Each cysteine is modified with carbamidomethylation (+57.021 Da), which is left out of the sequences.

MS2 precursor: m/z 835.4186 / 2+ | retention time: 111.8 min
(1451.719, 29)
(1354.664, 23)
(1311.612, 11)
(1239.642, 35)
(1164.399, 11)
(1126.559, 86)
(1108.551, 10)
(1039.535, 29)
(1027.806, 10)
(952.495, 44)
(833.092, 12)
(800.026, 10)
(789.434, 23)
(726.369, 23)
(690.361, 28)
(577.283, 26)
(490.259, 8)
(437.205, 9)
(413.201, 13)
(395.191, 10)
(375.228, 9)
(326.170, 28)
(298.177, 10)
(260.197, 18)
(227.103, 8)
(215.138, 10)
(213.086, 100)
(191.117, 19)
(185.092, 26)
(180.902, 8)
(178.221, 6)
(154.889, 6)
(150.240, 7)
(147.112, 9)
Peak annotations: y1 +K = 147.11, y2 +I = 260.20, y3 +D = 375.23, y4 +D = 490.26, y5 +S = 577.28, y6 +L = 690.36, y7 +V = 789.43, y8 +Y = 952.50, y9 +S = 1039.54, y10 +S = 1126.56, y11 +I = 1239.64, y12 +D = 1354.66, y13 +P = 1451.72, y13^2 = 726.37, y10-H2O = 1108.55, a2 = 191.12, int PD-CO = 185.09, int PD = 213.09, int PDI = 326.17, int PDIS = 413.20, int SSYV = 437.21
Possible sequences:
1. FAPDISSYVLSDDIK (99%)
Mass error: -1.2 ppm
Share of listed intensity explained: 84%
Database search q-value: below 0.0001
From protein: BLOC-2 complex member HPS3 (HPS3, Q969F9)
Residues: 297-311
Protein's organism: Homo sapiens
Measured neutral mass: 1668.823 Da
Order taken from the database: F1-A2

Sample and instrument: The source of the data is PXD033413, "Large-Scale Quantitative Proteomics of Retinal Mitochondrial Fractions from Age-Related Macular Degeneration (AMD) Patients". Sample from Homo sapiens. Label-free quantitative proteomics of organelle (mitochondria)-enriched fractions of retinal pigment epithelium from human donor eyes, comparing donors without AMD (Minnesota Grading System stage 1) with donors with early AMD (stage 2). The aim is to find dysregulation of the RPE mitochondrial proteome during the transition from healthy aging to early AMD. Sample details: material: retinal pigment epithelium, organelle-enriched fraction; clinical group: early AMD (Minnesota Grading System stage 2). enzyme=trypsin. The instrument used was Orbitrap Fusion Lumos.